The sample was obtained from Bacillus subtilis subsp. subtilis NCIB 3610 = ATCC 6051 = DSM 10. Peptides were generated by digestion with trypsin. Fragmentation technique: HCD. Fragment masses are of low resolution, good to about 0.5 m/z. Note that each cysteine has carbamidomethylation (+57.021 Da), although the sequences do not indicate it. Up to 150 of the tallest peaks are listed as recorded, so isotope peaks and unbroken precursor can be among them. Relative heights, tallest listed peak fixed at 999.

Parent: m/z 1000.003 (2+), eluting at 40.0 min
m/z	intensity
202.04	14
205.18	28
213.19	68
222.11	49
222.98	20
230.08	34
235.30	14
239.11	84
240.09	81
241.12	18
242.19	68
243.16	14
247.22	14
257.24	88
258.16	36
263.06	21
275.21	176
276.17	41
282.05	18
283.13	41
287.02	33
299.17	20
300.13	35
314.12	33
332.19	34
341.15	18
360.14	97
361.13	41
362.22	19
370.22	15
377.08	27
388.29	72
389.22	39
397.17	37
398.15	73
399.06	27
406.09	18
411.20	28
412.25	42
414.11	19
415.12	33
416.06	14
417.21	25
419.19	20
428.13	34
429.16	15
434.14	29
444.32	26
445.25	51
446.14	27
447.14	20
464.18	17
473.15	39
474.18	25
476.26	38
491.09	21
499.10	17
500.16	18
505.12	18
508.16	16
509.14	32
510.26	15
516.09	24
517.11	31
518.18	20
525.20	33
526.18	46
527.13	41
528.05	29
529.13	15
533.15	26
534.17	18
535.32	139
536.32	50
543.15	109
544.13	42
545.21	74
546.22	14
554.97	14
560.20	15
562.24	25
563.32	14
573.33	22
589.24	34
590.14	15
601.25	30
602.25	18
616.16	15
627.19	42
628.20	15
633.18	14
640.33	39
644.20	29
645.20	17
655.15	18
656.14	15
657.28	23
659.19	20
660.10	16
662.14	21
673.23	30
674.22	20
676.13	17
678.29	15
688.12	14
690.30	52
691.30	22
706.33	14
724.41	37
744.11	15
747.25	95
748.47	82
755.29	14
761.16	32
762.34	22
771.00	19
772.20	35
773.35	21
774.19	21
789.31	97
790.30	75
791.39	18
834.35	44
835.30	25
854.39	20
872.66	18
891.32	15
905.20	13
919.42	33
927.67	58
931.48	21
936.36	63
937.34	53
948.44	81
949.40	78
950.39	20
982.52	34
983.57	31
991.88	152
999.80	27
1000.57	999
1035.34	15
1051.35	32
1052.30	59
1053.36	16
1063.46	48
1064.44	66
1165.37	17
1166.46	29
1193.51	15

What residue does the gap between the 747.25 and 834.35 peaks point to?
Between the peaks lies a gap of 87.10, matching serine (S), for which the residue mass is 87.03.

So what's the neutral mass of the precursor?
1997.991 Da, where the mass equals 2 times (m/z − 1.00728).

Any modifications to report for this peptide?
Nope.

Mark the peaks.
275.21 -> y2 +KK, 388.29 -> y3 +L, 535.32 -> y4 +F, 747.25 -> y6 +PD, 834.35 -> y7 +S, 948.44 -> y8 +N, 1063.46 -> y9 +D, 314.12 -> b3 +KQG, 428.13 -> b4 +N, 543.15 -> b5 +D, 690.30 -> b6 +F, 789.31 -> b7 +V, 936.36 -> b8 +F, 1051.35 -> b9 +D, 1165.37 -> b10 +N, 370.22 -> y3-H2O, 633.18 -> y5-NH3, 239.11 -> b2-H2O, 411.20 -> b4-NH3, 525.20 -> b5-H2O, 526.18 -> b5-NH3, 673.23 -> b6-NH3, 772.20 -> b7-NH3, 257.24 -> b2 or y2-H2O, 991.88 -> p-NH3^2, 536.32 -> y4 iso1, 544.13 -> b5 iso1, 691.30 -> b6 iso1, 773.35 -> b7-NH3 iso1, 835.30 -> y7 iso1

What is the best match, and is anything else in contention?
KQGNDFVFDNSPDFLKK (confident)